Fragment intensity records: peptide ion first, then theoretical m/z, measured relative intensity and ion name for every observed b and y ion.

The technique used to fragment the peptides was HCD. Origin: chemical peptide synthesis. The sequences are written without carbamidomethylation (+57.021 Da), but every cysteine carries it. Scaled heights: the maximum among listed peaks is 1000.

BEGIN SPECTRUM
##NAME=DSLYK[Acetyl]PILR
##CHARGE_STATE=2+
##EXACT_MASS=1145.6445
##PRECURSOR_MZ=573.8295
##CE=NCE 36
m/e,rel_int,ion
175.119,130,y1
203.066,110,b2
249.674,10,y4^2+
288.203,50,y2
316.150,80,b3
334.726,40,y5^2+
401.287,20,y3
416.258,20,y6^2+
479.214,10,b4
498.340,1000,y4
668.445,540,y5
831.509,770,y6
944.593,120,y7
END SPECTRUM

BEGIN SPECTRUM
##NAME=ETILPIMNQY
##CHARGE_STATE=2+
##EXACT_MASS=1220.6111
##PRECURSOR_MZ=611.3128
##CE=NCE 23
m/e,rel_int,ion
182.081,300,y1
231.098,70,b2
310.140,100,y2
344.182,390,b3
424.183,150,y3
457.266,320,b4
554.318,70,b5
555.223,120,y4
667.403,160,b6
765.360,1000,y6
798.443,120,b7
878.444,120,y7
912.486,80,b8
1040.544,130,b9
END SPECTRUM

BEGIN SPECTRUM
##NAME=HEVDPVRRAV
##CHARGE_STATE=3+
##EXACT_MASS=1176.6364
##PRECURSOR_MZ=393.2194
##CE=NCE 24
m/e,rel_int,ion
267.109,70,b2
349.227,1000,y6^2+
366.177,10,b3
456.275,70,y8^2+
481.204,340,b4
520.796,150,y9^2+
END SPECTRUM

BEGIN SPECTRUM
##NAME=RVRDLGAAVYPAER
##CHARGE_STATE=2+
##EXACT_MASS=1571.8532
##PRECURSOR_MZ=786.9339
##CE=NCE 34
m/e,rel_int,ion
175.119,1000,y1
256.177,60,b2
304.162,30,y2
375.199,30,y3
412.278,240,b3
420.246,30,b8^2+
469.780,70,b9^2+
472.251,210,y4
527.305,190,b4
551.312,100,b10^2+
659.349,140,y12^2+
699.878,210,b13^2+
708.883,810,y13^2+
734.383,50,y6
805.420,80,y7
876.457,40,y8
933.479,140,y9
938.553,40,b9
1046.563,640,y10
1101.616,70,b10
1161.590,400,y11
1269.706,40,b12
1398.749,210,b13
1416.759,50,y13
END SPECTRUM

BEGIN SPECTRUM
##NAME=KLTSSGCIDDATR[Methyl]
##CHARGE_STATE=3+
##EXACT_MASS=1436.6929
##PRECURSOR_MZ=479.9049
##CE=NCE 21
m/e,rel_int,ion
189.135,20,y1
238.627,20,y4^2+
242.186,30,b2
290.182,80,y2
296.140,110,y5^2+
343.234,60,b3
352.682,140,y6^2+
361.219,170,y3
367.679,180,b7^2+
424.221,40,b8^2+
430.266,20,b4
432.698,40,y7^2+
476.246,390,y4
481.734,90,b9^2+
517.298,40,b5
539.248,50,b10^2+
574.320,100,b6
591.273,1000,y5
598.764,20,y11^2+
704.357,250,y6
734.350,730,b7
847.434,110,b8
962.461,20,b9
END SPECTRUM

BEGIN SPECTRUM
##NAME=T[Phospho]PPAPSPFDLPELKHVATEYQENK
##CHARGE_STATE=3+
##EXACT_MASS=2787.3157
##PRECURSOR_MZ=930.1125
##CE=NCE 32
m/e,rel_int,ion
147.113,130,y1
261.156,270,y2
390.198,130,y3
609.791,300,y10^2+
681.320,180,y5
843.428,150,y14^2+
899.970,380,y15^2+
911.411,200,y7
957.484,90,y16^2+
982.448,460,y8
1079.544,480,y18^2+
1081.516,240,y9
1123.060,230,y19^2+
1171.587,1000,y20^2+
1207.105,630,y21^2+
1218.575,380,y10
1255.632,870,y22^2+
1685.849,160,y14
END SPECTRUM

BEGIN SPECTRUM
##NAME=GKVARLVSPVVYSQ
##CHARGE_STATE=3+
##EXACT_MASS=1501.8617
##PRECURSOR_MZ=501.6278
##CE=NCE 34
m/e,rel_int,ion
147.076,1000,y1
186.124,135,b2
234.108,812,y2
285.192,31,b3
356.229,10,b4
362.745,31,b7^2+
397.172,62,y3
406.261,104,b8^2+
454.787,656,b9^2+
504.322,833,b10^2+
512.330,31,b5
553.856,354,b11^2+
625.414,42,b6
635.388,42,b12^2+
724.483,177,b7
811.515,167,b8
908.568,21,b9
1007.636,510,b10
1106.704,323,b11
END SPECTRUM

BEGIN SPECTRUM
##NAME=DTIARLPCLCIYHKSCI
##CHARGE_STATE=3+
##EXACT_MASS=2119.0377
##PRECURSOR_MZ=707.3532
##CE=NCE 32
m/e,rel_int,ion
132.102,569,y1
217.082,879,b2
292.133,310,y2
322.663,224,y5^2+
330.166,172,b3
404.195,259,y6^2+
464.239,483,b8^2+
507.260,793,y4
520.781,241,b9^2+
540.752,259,y8^2+
557.304,483,b5
600.797,190,b10^2+
644.318,879,y5
670.388,448,b6
677.309,345,y10^2+
725.836,172,y11^2+
807.382,1000,y6
871.447,535,b14^2+
895.947,914,y14^2+
920.466,379,y7
927.472,828,b8
952.489,621,y15^2+
994.979,259,b16^2+
1040.556,466,b9
1080.496,448,y8
1200.586,328,b10
END SPECTRUM

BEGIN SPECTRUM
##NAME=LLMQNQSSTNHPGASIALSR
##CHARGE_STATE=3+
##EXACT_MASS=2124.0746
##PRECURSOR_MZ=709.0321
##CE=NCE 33
m/e,rel_int,ion
175.119,50,y1
227.175,390,b2
262.151,30,y2
358.216,40,b3
375.235,50,y3
436.253,130,y9^2+
446.272,80,y4
486.274,20,b4
504.783,40,y10^2+
559.356,30,y5
561.804,30,y11^2+
612.328,40,y12^2+
646.388,80,y6
655.844,110,y13^2+
699.360,280,y14^2+
717.425,40,y7
763.390,120,y15^2+
774.447,120,y8
820.411,440,y16^2+
871.500,1000,y9
875.931,300,b17^2+
884.440,130,y17^2+
949.961,310,y18^2+
1006.503,30,y19^2+
1008.559,100,y10
1122.601,40,y11
1223.649,30,y12
1310.681,30,y13
1397.713,40,y14
END SPECTRUM